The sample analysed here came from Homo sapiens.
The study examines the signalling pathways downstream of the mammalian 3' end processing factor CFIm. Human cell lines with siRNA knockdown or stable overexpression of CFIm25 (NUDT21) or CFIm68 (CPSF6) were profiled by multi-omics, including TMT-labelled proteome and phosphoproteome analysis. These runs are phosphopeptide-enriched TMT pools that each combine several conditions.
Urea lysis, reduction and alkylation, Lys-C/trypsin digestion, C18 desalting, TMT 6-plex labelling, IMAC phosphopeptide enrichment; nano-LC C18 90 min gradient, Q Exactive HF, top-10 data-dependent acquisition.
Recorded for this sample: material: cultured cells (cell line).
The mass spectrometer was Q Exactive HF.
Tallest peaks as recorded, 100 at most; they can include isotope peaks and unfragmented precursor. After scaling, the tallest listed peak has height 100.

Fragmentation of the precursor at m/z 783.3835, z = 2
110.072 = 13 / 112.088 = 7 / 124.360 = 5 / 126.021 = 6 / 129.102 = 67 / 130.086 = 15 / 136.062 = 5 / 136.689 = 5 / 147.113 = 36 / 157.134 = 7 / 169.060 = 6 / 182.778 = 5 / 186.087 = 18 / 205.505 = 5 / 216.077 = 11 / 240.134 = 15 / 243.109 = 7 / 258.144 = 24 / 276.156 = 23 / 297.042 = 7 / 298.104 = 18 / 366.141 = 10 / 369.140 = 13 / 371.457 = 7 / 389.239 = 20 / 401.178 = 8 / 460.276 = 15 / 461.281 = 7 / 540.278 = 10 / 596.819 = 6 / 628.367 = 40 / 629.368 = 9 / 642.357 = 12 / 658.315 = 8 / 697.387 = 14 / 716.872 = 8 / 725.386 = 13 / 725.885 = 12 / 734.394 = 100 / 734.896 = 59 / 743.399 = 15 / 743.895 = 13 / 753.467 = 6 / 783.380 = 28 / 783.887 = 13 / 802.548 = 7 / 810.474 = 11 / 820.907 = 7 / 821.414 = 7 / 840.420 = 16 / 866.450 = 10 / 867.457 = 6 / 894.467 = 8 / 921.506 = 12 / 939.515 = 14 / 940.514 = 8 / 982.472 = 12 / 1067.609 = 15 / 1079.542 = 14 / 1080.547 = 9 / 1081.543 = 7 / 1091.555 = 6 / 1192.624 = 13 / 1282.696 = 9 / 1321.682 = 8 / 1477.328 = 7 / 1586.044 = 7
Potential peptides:
1) GQGSAKELS[Phospho]PAALEK (confidence 0.99)
Modified residues: phosphorylation on S9 | Elemental formula: C63H109N18O26P | Precursor error: +1.7 ppm | Explained intensity: 70% | Protein: Surfeit locus protein 6 (SURF6, O75683) | Taxon: Homo sapiens | Neutral mass: 1564.752 Da
Explained peaks: 147.113 -> y(1), 276.156 -> y(2), 389.239 -> y(3), 460.276 -> y(4), 628.367 -> y(6), 186.087 -> b(2), 243.109 -> b(3), 401.178 -> b(5), 658.315 -> b(7), 129.102 -> y(1)-18, 130.086 -> y(1)-17, 258.144 -> y(2)-18, 697.387 -> y(7)-98, 810.474 -> y(8)-98, 939.515 -> y(9)-98, 1067.609 -> y(10)-98, 1282.696 -> y(13)-98, 169.060 -> b(2)-17, 840.420 -> b(9)-98, 1079.542 -> b(12)-98, 540.278 -> b(12)-98^2, 1192.624 -> b(13)-98, 596.819 -> b(13)-98^2, 1321.682 -> b(14)-98, 734.394 -> precursor-98^2, 783.380 -> precursor^2, 240.134 -> internal PAA, 461.281 -> y(4)+i, 629.368 -> y(6)+i, 734.896 -> precursor-98^2+i, 783.887 -> precursor^2+i, 940.514 -> y(9)-98+i, 1080.547 -> b(12)-98+i, 1081.543 -> b(12)-98+2i